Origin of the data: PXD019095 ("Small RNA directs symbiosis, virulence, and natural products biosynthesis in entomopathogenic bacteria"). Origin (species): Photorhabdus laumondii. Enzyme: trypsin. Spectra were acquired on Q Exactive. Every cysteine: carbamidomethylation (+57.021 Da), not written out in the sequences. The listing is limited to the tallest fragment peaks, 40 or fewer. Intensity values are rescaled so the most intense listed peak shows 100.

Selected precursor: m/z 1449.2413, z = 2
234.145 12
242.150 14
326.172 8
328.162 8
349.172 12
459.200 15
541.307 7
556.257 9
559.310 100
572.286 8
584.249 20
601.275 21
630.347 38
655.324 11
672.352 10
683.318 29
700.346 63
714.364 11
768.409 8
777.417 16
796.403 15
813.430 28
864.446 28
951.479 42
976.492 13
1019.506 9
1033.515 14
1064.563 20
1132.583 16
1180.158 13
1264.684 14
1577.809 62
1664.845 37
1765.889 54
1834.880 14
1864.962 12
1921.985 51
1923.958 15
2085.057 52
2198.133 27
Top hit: AAVMGGNVIYGVTSPSESLLSSFAPLDSK
Confidence: almost certain
Not ruled out: -
Modified residues: none; Formula: C128H205N31O43S; Mass error: +5.3 ppm; Matched intensity: 87%; Cleavages seen: 18 of 28; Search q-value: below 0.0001; Neutral mass: 2896.468 Da; Order taken from the database: A1-V3, M4-N7, P15-E17, S18-L19, P25-L26, S28-K29
Matched peaks:
- y5, 559.310
- b8, 700.346
- y15, 1577.809
- y17, 1765.889
- y20, 2085.057
- y19, 1921.985
- y9, 951.479
- y6, 630.347
- y16, 1664.845
- b8-NH3, 683.318
- b9, 813.430
- y8, 864.446
- y21, 2198.133
- b7, 601.275
- b7-NH3, 584.249
- y10, 1064.563
- y7, 777.417
- b12, 1132.583
- b9-NH3, 796.403
- y12, 1264.684
- b3, 242.150
- b11, 1033.515
- b10, 976.492
- y3, 349.172
- y2, 234.145
- y18, 1864.962
- a8, 672.352
- internal GGNV, 328.162
- internal PLD, 326.172